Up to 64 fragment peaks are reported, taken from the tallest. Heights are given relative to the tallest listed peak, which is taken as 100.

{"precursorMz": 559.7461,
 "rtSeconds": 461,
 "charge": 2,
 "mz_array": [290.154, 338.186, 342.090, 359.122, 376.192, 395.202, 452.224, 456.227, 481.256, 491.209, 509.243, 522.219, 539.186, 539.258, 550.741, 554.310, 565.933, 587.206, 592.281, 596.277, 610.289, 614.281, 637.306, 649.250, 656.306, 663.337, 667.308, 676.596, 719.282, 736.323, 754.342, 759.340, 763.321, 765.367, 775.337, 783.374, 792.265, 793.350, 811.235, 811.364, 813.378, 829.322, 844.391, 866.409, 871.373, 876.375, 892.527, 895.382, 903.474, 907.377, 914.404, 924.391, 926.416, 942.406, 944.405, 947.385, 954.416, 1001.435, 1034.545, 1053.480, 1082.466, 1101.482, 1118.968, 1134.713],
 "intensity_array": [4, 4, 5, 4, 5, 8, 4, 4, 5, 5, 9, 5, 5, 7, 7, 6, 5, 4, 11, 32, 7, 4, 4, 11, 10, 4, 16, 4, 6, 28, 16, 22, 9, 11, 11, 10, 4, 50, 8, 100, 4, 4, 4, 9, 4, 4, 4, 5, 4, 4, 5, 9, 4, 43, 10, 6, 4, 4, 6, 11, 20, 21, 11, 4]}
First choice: HSLGGGTGSGMGT (99%)
Chemical formula: C43H71N15O18S
Calculated mass: 1117.4822 Da
Mass error: -4.1 ppm
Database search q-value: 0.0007
Stretches of unproven order: H1-L3, G12-T13
Annotated peaks: b3 = 338.186, b4 = 395.202, b5 = 452.224, b6 = 509.243, b7 = 610.289, b8 = 667.308, b9 = 754.342, b10 = 811.364, b11 = 942.406, y8-H2O = 649.250, y11-H2O = 876.375, b7-H2O = 592.281, b9-H2O = 736.323, b10-H2O = 793.350, b11-H2O = 924.391, b12-H2O 2+ = 491.209, a10 = 783.374, a11 = 914.404, parent-H2O 2+ = 550.741

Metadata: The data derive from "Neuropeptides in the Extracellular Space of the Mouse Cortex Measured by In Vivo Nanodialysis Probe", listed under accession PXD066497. Taxon: Mus musculus. These peptides were analyzed without prior protease digestion. The instrument in this experiment was timsTOF Pro.